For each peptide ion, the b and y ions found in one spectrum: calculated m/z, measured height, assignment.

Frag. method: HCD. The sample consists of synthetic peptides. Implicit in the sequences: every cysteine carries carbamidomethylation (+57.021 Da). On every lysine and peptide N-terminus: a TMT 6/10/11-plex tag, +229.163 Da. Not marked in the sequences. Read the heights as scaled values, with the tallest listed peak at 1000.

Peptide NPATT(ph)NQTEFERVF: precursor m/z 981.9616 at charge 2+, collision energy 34
	265.155=10 y2
	344.213=1000 b1
	421.256=140 y3
	441.266=50 b2
	512.303=150 b3
	550.298=30 y4
	613.351=20 b4
	697.367=120 y5
	794.365=10 b5
	826.409=30 y6
	849.888=30 b12++
	899.422=30 b13++
	908.408=30 b6
	927.457=50 y7
	1036.466=20 b7
	1055.516=30 y8
	1169.559=80 y9
	1350.573=140 y10
	1619.710=20 y13

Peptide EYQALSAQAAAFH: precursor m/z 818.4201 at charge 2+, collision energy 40
	156.077=1000 y1
	303.145=190 y2
	359.213=190 b1
	374.182=40 y3
	445.219=20 y4
	522.276=140 b2
	650.335=380 b3
	721.372=510 b4
	834.456=240 b5
	921.488=160 b6
	992.525=80 b7
	1120.584=70 b8
	1191.621=30 b9
	1262.658=20 b10

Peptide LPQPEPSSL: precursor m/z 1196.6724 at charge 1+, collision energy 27
	343.254=280 b1
	403.219=210 y4
	440.307=40 b2
	568.366=590 b3
	629.314=490 y6
	665.418=10 b4
	757.373=20 y7
	794.461=480 b5
	854.425=1000 y8
	891.514=10 b6
	978.546=40 b7
	1065.578=50 b8

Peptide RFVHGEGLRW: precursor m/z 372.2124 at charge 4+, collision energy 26
	193.639=40 b1++
	205.097=40 y1
	237.645=20 y3++
	257.161=600 b4+++
	266.156=10 y4++
	267.173=100 b2++
	276.168=90 b5+++
	316.708=190 b3++
	319.182=180 b6+++
	338.189=70 b7+++
	361.198=220 y2
	385.237=570 b4++
	386.271=10 b1
	413.748=440 b5++
	427.717=20 y7++
	427.917=90 b9+++
	474.282=160 y3
	478.269=110 b6++
	506.780=210 b7++
	531.304=1000 y4
	563.322=30 b8++
	632.408=70 b3
	660.346=150 y5
	717.368=170 y6

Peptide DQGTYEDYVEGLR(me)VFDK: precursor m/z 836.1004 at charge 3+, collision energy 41
	345.197=950 b1
	376.276=1000 y1
	454.282=10 y5++
	473.256=280 b2
	491.303=220 y2
	510.824=10 y6++
	530.277=170 b3
	539.335=240 y7++
	603.856=20 y8++
	631.325=330 b4
	638.371=370 y3
	653.390=10 y9++
	734.922=140 y10++
	737.440=290 y4
	794.388=160 b5
	1017.523=30 y15++
	1038.458=560 b7
	1066.013=30 b16++
	1077.662=20 y7
	1201.521=130 b8
	1300.589=50 b9
	1429.632=40 b10
	1486.654=40 b11

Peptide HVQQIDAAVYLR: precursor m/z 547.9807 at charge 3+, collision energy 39
	175.119=250 y1
	184.118=40 b1++
	233.652=40 b2++
	288.203=60 y2
	297.682=560 b3++
	361.711=390 b4++
	367.229=1000 b1
	418.253=40 b5++
	451.266=210 y3
	466.298=690 b2
	475.766=130 b6++
	511.285=30 b7++
	550.335=220 y4
	594.356=600 b3
	621.372=260 y5
	692.409=510 y6
	722.415=200 b4
	807.436=660 y7
	920.520=150 y8
	950.526=10 b6
	1048.579=60 y9

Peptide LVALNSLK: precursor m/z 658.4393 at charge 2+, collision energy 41
	343.254=1000 b1
	376.276=530 y1
	442.323=640 b2
	489.360=180 y2
	513.360=610 b3
	576.392=230 y3
	626.444=220 b4
	690.435=230 y4
	740.487=170 b5
	803.519=130 y5
	827.519=100 b6
	874.556=170 y6
	940.603=20 b7
	973.624=110 y7

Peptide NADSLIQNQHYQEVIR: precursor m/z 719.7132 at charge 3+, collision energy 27
	175.119=95 y1
	387.271=48 y3
	472.751=143 y7++
	516.314=48 y4
	530.277=95 b3
	593.802=95 y9++
	617.309=95 b4
	644.373=143 y5
	657.831=95 y10++
	675.852=143 b10++
	714.373=1000 y11++
	730.393=381 b5
	757.383=95 b11++
	807.436=286 y6
	814.431=48 y13++
	843.477=238 b6
	885.934=143 b13++
	935.468=95 b14++
	944.495=190 y7
	971.536=95 b7
	1072.553=48 y8
	1186.596=95 y9

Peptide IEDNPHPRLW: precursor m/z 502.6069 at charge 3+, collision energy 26
	205.097=20 y1
	343.254=20 b1
	354.701=100 y5++
	403.227=200 y6++
	460.248=80 y7++
	468.243=120 b6++
	472.297=50 b2
	474.282=10 y3
	517.762=20 y8++
	571.335=1000 y4
	587.324=320 b3
	594.820=30 b8++
	651.362=20 b9++
	701.367=590 b4
	708.394=100 y5
	798.419=30 b5
	805.447=50 y6

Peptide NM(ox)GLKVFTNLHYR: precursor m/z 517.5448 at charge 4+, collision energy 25
	175.119=100 y1
	238.124=170 y3++
	294.666=120 y4++
	338.182=220 y2
	344.213=40 b1
	351.688=70 y5++
	402.212=130 y6++
	469.608=20 y9+++
	475.241=600 y3
	475.746=100 y7++
	509.810=1000 b5++
	525.280=50 y8++
	548.270=230 b3
	559.344=780 b6++
	577.332=90 b11+++
	588.325=200 y4
	631.687=40 b12+++
	632.878=290 b7++
	683.402=130 b8++
	702.368=310 y5
	703.909=210 y9++
	740.423=450 b9++
	788.962=30 y11++
	796.965=180 b10++
	803.416=430 y6
	950.484=240 y7
	1049.553=40 y8

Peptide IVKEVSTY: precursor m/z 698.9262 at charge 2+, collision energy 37
	182.081=60 y1
	283.129=60 y2
	343.254=410 b1
	370.161=10 y3
	442.323=270 b2
	464.815=1000 b4++
	514.349=550 b5++
	557.865=520 b6++
	608.389=190 b7++
	799.581=40 b3
	928.623=120 b4
	955.530=240 y6
	1027.692=40 b5
	1054.598=310 y7
	1114.724=30 b6

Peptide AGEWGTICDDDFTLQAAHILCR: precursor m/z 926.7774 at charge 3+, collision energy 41
	120.081=680 F immonium
	175.119=570 y1
	301.207=340 b1
	335.150=210 y2
	349.692=100 y5++
	358.229=180 b2
	385.211=50 y6++
	448.234=390 y3
	487.271=920 b3
	561.318=360 y4
	673.351=440 b4
	698.377=310 y5
	730.372=670 b5
	769.414=370 y6
	831.420=1000 b6
	840.451=470 y7
	944.504=440 b7
	968.509=460 y8
	1081.594=320 y9
	1104.535=80 b8
	1182.641=150 y10
	1219.562=120 b9
	1329.710=70 y11
	1334.588=70 b10
	1449.615=210 b11

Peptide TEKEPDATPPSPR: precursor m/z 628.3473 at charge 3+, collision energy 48
	175.119=460 y1
	228.632=30 y4++
	272.172=460 y2
	277.158=40 y5++
	331.218=270 b1
	359.204=70 y3
	409.263=160 b3++
	456.257=200 y4
	460.260=260 b2
	473.784=360 b4++
	522.310=30 b5++
	553.309=570 y5
	579.824=1000 b6++
	615.343=210 b7++
	654.357=60 y6
	665.866=100 b8++
	712.391=20 y11++
	714.393=10 b9++
	725.394=470 y7
	776.912=10 y12++
	817.518=20 b3
	840.421=40 y8
	937.474=190 y9
	946.561=40 b4
	1066.516=30 y10
	1158.641=40 b6
	1229.678=10 b7